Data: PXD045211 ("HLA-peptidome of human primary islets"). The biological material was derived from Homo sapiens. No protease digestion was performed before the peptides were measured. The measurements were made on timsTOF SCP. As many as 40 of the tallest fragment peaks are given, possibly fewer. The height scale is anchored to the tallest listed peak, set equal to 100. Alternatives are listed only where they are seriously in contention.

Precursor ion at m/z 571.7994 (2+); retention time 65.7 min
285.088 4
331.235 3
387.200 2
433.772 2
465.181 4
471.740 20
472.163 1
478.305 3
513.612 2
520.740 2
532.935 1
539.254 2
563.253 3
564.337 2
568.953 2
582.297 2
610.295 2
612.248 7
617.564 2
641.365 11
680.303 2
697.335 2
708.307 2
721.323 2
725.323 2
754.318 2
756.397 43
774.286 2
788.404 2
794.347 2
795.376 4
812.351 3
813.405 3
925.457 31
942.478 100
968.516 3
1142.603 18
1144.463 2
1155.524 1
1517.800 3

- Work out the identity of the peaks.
  331.235: y3 | 478.305: y4 | 641.365: y5 | 756.397: y6 | 942.478: y7 | 471.740: y7^2 | 387.200: b3 | 812.351: b6 | 925.457: b7 | 794.347: b6-H2O | 1142.603: parent | 465.181: internal WDY | 539.254: internal DYFI | 612.248: internal WDYF

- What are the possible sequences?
  SIWDYFIAK (near certain)

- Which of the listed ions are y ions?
  y3, y4, y5, y6 and y7.

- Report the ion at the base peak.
  The signal at m/z 942.478 corresponds to y7, namely the last 7 residues (WDYFIAK), charge 1+.

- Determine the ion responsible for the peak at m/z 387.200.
  The m/z 387.200 peak is b3, meaning the first 3 residues (SIW), charge 1+.